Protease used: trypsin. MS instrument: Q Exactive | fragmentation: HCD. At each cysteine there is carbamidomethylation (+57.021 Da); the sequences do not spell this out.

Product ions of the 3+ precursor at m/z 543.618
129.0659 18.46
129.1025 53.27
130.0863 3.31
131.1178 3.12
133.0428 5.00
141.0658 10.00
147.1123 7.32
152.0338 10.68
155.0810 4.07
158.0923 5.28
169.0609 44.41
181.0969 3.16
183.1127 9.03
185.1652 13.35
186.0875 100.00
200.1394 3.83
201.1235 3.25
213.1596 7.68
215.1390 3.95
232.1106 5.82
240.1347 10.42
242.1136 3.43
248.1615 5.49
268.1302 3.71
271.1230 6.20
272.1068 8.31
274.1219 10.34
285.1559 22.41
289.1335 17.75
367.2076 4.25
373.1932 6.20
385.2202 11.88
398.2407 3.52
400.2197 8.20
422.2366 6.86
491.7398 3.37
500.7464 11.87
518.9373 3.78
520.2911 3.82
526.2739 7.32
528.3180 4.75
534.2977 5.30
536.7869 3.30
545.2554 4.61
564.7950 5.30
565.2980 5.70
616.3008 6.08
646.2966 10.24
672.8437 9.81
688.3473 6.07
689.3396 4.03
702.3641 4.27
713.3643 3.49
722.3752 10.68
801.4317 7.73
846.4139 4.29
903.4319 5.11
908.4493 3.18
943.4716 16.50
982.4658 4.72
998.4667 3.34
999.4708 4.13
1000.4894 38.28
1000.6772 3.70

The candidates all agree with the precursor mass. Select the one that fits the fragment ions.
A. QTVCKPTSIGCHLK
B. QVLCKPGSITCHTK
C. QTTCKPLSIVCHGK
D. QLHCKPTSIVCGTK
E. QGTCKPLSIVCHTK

Candidate B. Match counts for b and y ions: 2 for A, 10 for B, 2 for C, 2 for D and 6 for E.

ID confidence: 90%
Fragment assignments:
147.1123: y1
248.1615: y2
385.2202: y3
545.2554: y4
646.2966: y5
846.4139: y7
903.4319: y8
1000.4894: y9
500.7464: y9++
564.7950: y10++
129.1025: y1-H2O
130.0863: y1-NH3
367.2076: y3-H2O
982.4658: y9-H2O
491.7398: y9-H2O++
200.1394: a2
133.0428: imm C(cam)
565.2980: y10++ 13C